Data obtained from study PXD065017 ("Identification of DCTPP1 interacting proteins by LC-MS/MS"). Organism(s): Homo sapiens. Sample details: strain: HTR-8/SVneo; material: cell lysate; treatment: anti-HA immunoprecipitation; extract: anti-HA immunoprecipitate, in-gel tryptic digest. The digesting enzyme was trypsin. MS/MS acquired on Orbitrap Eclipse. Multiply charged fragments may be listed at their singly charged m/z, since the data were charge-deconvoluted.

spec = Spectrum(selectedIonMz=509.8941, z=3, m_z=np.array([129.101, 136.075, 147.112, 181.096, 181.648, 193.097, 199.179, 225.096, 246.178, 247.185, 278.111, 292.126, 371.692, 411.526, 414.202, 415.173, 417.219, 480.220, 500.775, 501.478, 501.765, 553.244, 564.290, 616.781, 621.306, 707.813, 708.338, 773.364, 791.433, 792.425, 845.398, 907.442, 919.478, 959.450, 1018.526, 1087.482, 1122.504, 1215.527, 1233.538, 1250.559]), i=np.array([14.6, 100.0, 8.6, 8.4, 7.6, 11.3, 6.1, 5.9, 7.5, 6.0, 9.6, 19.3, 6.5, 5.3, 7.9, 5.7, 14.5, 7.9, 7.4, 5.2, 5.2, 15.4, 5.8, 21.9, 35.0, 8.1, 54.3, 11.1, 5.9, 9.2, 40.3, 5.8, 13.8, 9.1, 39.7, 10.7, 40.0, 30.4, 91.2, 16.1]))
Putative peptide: GGYQYNHSGFGQGR [confident]
Modifications: none | Formula: C66H90N22O21 | Theoretical neutral mass: 1526.6651 Da | Share of listed intensity explained: 68% | Cleavages seen: 8 of 13 | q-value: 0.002 | Protein: Protein FAM98A (FAM98A, Q8NCA5) | Precursor neutral mass: 1526.660 Da | Peptide ends: one end was not made by the enzyme
Ions assigned: 417.219 is y(4) | 564.290 is y(5) | 621.306 is y(6) | 708.338 is y(7) | 845.398 is y(8) | 959.450 is y(9) | 480.220 is y(9)(2+) | 1122.504 is y(10) | 1250.559 is y(11) | 278.111 is b(3) | 414.202 is y(8)-H2O(2+) | 553.244 is y(10)-NH3(2+) | 1233.538 is y(11)-NH3 | 616.781 is y(11)-H2O(2+) | 225.096 is HS internal | 292.126 is YQ internal | 415.173 is YNH internal | 136.075 is immonium Y